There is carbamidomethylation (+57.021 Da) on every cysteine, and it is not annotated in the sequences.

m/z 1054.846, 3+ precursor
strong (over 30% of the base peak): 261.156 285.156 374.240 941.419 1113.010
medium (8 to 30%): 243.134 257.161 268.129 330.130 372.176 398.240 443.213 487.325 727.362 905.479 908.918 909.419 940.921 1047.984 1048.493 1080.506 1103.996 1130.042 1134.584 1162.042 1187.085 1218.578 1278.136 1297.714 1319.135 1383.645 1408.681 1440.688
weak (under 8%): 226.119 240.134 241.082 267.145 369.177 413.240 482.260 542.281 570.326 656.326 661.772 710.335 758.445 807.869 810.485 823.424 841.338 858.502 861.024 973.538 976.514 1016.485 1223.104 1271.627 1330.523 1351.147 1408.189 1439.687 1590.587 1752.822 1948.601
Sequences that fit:
1. NGIIEEALVETLGCSGM[+15.9949]THSAAM[+15.9949]AAEILGGK (confidence 0.99)
Modified residues: oxidation on M17 and oxidation on M23 | Calculated mass: 3161.5043 Da | Matched intensity: 60% | Bond coverage: 14 of 30 | Protein match: NifU-like domain-containing protein (Cthe_1768, A3DGB0) | Position in protein: 64-94 | Observed mass: 3161.516 Da | Order not shown by the fragments: N1-I3, V9-E10, T11-L12, G13-H19, S20-A21, A24-E26, G29-K31
Peak identities: y3 +GGK (261.156), y4 +L (374.240), y5 +I (487.325), y8 +AAE (758.445), y9 +M[+15.9949] (905.479), y10 +A (976.514), y12 +SA (1134.584), y19++ (940.921), y21++ +TL (1047.984), y23++ +VE (1162.042), y24++ +L (1218.578), y28++ (1439.687), b3 +NGI (285.156), b4 +I (398.240), b6 +EE (656.326), b7 +A (727.362), y19-CH4SO++ (908.918), y22-NH3++ (1103.996), y23-CH4SO++ (1130.042), b3-H2O (267.145), b3-NH3 (268.129), b7-NH3 (710.335), b8-NH3 (823.424), a3 (257.161), int. IE (243.134), int. EEA (330.130), int. IEE (372.176), int. GIIE (413.240), int. IEEA (443.213), y19-CH4SO++ iso1 (909.419), y19++ iso1 (941.419)

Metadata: Conditions of this sample: organism: SEM1b microbial consortium (Ruminiclostridium thermocellum, Coprothermobacter proteolyticus, Methanothermobacter thermautotrophicus and others); material: cells from culture; medium: spruce cellulose medium; time: 13 h. Enzyme used for proteolysis: trypsin. Which instrument and fragmentation? Q Exactive and HCD.